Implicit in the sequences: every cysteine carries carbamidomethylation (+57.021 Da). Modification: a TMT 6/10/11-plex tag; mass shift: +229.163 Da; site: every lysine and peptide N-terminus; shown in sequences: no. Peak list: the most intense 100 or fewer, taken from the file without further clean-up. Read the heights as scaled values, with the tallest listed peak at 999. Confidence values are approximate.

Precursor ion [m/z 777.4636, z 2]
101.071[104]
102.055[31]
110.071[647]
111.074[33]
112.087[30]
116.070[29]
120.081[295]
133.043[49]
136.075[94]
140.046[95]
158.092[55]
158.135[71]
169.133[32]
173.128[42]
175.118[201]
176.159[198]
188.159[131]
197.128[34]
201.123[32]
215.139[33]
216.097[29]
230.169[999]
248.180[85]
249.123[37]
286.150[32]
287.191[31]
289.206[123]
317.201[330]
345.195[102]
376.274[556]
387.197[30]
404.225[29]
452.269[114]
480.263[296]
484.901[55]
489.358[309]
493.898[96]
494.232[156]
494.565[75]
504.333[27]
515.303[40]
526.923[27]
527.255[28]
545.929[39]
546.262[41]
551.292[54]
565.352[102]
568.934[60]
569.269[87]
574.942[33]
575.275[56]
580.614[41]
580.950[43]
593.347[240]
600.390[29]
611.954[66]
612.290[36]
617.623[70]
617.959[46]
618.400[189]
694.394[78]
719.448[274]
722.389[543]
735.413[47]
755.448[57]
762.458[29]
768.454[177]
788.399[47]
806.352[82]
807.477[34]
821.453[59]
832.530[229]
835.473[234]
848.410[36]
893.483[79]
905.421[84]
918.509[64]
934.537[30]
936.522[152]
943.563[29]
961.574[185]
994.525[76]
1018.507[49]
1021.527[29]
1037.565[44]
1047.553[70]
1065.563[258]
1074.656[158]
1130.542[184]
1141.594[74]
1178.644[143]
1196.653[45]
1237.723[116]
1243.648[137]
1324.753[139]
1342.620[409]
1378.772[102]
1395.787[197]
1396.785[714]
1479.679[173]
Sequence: SYLELTELK, probability 99%
Share of listed intensity explained: 49%; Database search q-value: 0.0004; Neutral mass: 1552.913 Da; Stretches of unproven order: none
Peak assignments:
102.055  imm E
136.075  imm Y
230.169  tag ion
289.206  a1
317.201  b1
376.274  y1
452.269  a2
480.263  b2
489.358  y2
565.352  a3
593.347  b3
600.390  y3-H2O
618.400  y3
694.394  a4
719.448  y4
722.389  b4
768.454  precursor-H2O^2
807.477  a5
832.530  y5
835.473  b5
918.509  b6-H2O
936.522  b6
943.563  y6-H2O
961.574  y6
1037.565  a7
1047.553  b7-H2O
1065.563  b7
1074.656  y7
1178.644  b8
1237.723  y8

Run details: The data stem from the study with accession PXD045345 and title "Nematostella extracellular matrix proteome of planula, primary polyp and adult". Sample organism: Nematostella vectensis. Experimental condition: material: decellularized mesoglea (extracellular matrix). Protein digestion was performed with trypsin. Instrument | Q Exactive.